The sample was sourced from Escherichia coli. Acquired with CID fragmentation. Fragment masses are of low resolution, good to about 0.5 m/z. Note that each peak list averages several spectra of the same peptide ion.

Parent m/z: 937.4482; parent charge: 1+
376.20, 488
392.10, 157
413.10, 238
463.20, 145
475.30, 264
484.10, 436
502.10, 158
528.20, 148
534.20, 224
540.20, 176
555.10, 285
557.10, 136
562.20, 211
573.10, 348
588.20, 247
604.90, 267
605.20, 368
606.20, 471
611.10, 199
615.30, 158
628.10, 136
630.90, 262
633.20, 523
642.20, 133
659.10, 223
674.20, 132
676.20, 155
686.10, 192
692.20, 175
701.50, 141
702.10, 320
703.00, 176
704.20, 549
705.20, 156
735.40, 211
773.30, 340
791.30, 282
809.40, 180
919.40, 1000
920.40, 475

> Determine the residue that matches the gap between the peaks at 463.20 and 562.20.
The residue mass of valine (V) is 99.07, which matches the gap of 99.00.

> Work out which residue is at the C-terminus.
That is lysine (K).

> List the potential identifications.
AMEMVAASK, very strong

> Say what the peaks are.
919.40	parent-H2O
704.20	b7
633.20	b6
376.20	y4
606.20	y6
605.20	a6
773.30	b8-H2O
791.30	b8
475.30	y5
588.20	y6-H2O
534.20	a5
562.20	b5
735.40	y7
615.30	b6-H2O
705.20	b7 M+1
676.20	a7
463.20	b4